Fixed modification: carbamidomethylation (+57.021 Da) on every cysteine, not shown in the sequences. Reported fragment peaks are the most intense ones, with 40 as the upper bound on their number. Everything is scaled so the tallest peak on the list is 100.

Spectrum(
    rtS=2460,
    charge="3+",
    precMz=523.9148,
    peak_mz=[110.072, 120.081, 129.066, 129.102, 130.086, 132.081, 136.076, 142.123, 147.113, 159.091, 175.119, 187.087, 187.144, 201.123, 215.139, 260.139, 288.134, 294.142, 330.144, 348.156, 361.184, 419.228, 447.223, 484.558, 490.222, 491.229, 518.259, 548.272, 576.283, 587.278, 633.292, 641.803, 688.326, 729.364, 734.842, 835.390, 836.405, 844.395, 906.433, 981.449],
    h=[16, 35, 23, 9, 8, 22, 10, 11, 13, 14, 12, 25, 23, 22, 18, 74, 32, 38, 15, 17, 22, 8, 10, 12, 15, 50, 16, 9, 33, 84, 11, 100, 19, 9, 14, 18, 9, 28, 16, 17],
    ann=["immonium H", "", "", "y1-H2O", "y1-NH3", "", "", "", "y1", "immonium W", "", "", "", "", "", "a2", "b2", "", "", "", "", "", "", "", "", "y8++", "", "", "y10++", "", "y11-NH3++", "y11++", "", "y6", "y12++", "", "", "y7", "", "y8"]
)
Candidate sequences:
  TWMGLHDQNGPWK | high
Error: +2.0 ppm
From protein: Asialoglycoprotein receptor 1 (ASGR1, P07306)
Protein positions: 210-222
Species: Homo sapiens
Measured neutral mass: 1568.723 Da

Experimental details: The sample material stems from Homo sapiens. The method of fragmentation was HCD.